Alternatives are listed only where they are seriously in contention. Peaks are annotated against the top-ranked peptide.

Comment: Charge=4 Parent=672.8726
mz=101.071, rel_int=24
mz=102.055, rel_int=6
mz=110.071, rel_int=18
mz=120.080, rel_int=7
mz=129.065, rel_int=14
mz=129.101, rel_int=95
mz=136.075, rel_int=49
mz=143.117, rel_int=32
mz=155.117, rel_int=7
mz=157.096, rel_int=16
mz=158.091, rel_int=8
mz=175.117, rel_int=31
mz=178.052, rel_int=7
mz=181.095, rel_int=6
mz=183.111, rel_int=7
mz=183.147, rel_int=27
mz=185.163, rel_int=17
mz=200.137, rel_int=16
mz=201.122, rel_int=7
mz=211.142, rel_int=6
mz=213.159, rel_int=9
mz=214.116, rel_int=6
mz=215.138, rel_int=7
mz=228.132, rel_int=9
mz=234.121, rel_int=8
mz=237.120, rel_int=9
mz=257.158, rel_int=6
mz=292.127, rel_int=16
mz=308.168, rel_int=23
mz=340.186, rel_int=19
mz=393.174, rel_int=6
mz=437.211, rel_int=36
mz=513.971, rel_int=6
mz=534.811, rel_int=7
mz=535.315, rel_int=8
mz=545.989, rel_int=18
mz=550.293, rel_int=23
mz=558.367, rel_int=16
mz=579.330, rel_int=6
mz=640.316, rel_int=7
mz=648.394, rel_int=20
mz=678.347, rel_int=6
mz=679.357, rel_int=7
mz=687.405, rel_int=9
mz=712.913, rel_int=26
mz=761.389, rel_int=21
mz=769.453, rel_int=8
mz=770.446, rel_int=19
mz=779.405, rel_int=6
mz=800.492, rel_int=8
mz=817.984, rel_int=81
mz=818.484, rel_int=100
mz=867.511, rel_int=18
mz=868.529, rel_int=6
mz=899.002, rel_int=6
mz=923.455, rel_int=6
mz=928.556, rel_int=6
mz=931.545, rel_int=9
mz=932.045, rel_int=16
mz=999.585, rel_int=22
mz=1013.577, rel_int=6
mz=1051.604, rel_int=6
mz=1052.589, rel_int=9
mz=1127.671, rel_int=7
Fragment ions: 175.117 is y1 +R | 558.367 is y5 | 687.405 is y6 +E | 800.492 is y7 +L | 928.556 is y8 +Q | 999.585 is y9 +A | 1127.671 is y10 +K | 770.446 is y14++ | 513.971 is y14+++ | 899.002 is y16++ +EQ | 308.168 is b2 +[+57.0215]-IH | 437.211 is b3 +E | 550.293 is b4 +I | 678.347 is b5 +Q | 779.405 is b6 +T | 158.091 is y1-NH3 | 257.158 is y2-NH3 | 761.389 is b6-H2O | 143.117 is a1 | 101.071 is immonium Q | 102.055 is immonium E | 110.071 is immonium H
Possible identities:
* [+57.0215]-IHEIQTIEQANQVKAQLEGVKVR 60%
* IH[+57.0215]EIQTIEQANQVKAQLEGVKVR 15%
The fragments leave the site open.
Precursor neutral mass: 2687.461 Da

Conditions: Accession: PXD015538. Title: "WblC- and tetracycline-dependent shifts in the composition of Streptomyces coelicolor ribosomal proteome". The material is from Streptomyces coelicolor A3(2). YEME cultures treated with 0.25 µg/ml tetracycline for 2 h; 70S ribosomes purified by sucrose gradient, urea denatured, reduced, alkylated, trypsin digested, C18 cleaned; nanoLC C18 100 min gradient, Q Exactive HCD, label-free quantification in MaxQuant. Cleavage enzyme: trypsin. Run on Q Exactive, fragmented with HCD.